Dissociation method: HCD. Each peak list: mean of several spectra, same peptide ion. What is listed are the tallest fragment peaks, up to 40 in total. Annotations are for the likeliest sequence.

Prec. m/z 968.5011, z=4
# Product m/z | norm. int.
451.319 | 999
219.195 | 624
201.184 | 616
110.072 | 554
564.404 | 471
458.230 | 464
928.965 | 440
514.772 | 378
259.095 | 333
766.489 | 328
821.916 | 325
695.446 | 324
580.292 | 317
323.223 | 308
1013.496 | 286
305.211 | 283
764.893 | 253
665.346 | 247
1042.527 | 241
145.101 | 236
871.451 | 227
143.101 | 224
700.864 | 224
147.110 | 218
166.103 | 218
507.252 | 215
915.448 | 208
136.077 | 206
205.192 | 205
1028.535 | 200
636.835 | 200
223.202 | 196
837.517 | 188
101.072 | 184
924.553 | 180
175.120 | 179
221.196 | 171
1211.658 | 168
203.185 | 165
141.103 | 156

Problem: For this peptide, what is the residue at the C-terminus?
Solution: Lysine [K].

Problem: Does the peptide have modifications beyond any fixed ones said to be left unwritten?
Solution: Yes, it is modified: an iTRAQ 8-plex tag on the N-terminus and an iTRAQ 8-plex tag on K32.

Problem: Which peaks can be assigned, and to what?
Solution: 451.32: y1 +K[iTRAQ8plex] | 564.40: y2 +L | 695.45: y3 +M | 766.49: y4 +A | 837.52: y5 +A | 924.55: y6 +S | 1211.66: y9 +GET | 915.45: b6 | 458.23: b6++ | 1028.54: b7 +I | 514.77: b7++ | 580.29: b8++ +M | 636.84: b9++ +L | 665.35: b10++ +G | 700.86: b11++ +A | 764.89: b12++ +Q | 821.92: b13++ +N | 871.45: b14++ +V | 928.97: b15++ +D | 1042.53: b17++ +LN | 101.07: immonium Q | 110.07: immonium H | 305.21: whole tag

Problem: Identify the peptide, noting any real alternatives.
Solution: [iTRAQ8plex]-EAEGSHIMLGAQNVDLNLSGAFTGETSAAMLK[iTRAQ8plex]
Estimated confidence: 0.99
Not ruled out: none in contention

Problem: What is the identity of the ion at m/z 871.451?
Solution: m/z 871.451 is due to b14++, that is, the first 14 residues (EAEGSHIMLGAQNV), charge 2+.

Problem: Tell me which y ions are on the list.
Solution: y1, y2, y3, y4, y5, y6 and y9.

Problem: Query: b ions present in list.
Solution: b6, b7, b8, b9, b10, b11, b12, b13, b14, b15 and b17.

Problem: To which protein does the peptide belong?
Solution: Triosephosphate isomerase (tpiA, P0A858), residues 53 to 84.